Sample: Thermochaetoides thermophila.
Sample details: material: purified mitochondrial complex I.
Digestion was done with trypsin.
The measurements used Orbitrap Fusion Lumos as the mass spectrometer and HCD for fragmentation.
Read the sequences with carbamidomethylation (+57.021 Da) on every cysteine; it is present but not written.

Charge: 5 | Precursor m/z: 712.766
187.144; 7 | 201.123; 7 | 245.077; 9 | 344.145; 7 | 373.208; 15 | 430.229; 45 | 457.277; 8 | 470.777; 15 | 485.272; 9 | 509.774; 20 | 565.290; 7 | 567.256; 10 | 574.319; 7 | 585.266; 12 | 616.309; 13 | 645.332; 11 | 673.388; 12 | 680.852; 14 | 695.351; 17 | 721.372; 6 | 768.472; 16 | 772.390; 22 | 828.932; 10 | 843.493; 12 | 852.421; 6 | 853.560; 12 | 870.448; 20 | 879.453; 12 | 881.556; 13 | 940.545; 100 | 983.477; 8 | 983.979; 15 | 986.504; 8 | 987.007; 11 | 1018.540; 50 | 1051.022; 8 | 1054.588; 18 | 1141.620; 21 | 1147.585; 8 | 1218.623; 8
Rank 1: TLKNIEEARPFEDLTVDEVAAAEPSIDEKTTK
Confidence: highly likely, 90%
Mods: none | Chemical formula: C154H251N39O57 | Share of listed intensity explained: 40% | Bonds covered: 13 of 31 | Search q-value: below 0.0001 | Protein match: ATP synthase subunit d, mitochondrial (CTHT_0014470, G0S1Q8) | Protein's organism: Chaetomium thermophilum | Measured neutral mass: 3558.794 Da
Explained peaks: 187.144 a2 | 344.145 internal VDE | 457.277 b4 | 485.272 internal KNIE | 509.774 y9++ | 565.290 y10-H2O++ | 645.332 y12++ | 680.852 y13++ | 721.372 y6 | 772.390 b13++ | 828.932 b14++ | 852.421 y16++ | 870.448 b15-H2O++ | 879.453 b15++ | 986.504 b17++ | 987.007 b17++ isotope | 1018.540 y9 | 1051.022 b18++ | 1147.585 y10 | 1218.623 y11